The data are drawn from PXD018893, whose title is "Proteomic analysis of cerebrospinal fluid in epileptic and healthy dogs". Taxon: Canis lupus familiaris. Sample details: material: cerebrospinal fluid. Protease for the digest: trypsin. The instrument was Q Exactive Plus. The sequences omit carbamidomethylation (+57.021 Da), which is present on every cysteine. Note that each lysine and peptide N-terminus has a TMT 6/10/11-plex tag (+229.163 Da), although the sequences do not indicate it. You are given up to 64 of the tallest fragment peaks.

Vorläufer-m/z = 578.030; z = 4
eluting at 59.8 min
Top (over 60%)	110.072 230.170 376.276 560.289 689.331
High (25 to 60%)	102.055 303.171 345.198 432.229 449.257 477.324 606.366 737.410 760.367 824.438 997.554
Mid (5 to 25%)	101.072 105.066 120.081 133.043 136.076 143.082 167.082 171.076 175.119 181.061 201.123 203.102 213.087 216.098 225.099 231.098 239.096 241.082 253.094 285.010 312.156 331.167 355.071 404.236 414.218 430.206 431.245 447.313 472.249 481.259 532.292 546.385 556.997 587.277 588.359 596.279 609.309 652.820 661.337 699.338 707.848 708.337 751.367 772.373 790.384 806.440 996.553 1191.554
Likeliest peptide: DSQETSQLDDHSMETK
Posterior probability: 0.99
Could also be: none in contention
Formula: C88[13C]8H155N23[15N]2O38S
Monoisotopic mass: 2308.0895 Da
Share of listed intensity explained: 72%
Precursor neutral mass: 2308.091 Da
Stretches of unproven order: S6-Q7, D9-H11
Explained peaks: imm H = 110.072 | intact tag = 230.170 | b3 = 560.289 | y1 = 376.276 | b4 = 689.331 | imm E = 102.055 | y5 = 824.438 | y2 = 477.324 | b2 = 432.229 | y3 = 606.366 | y4 = 737.410 | b1 = 345.198 | y11(2+) = 760.367 | imm Q = 101.072 | internal-SQ = 216.098 | y9(2+) = 652.820 | y10-NH3(2+) = 708.337 | a3 = 532.292 | internal-HS = 225.099 | a4 = 661.337 | internal-ET = 231.098 | internal-ET-H2O = 213.087 | y8(2+) = 596.279 | y6-H2O(2+) = 472.249 | internal-DH = 253.094 | b5 = 790.384 | internal-ET-CO = 203.102 | b2-H2O = 414.218 | y11-H2O(2+) = 751.367 | b5-H2O = 772.373 | a2 = 404.236 | y3-H2O = 588.359 | y10-H2O(2+) = 707.848 | y8-H2O(2+) = 587.277 | y8 = 1191.554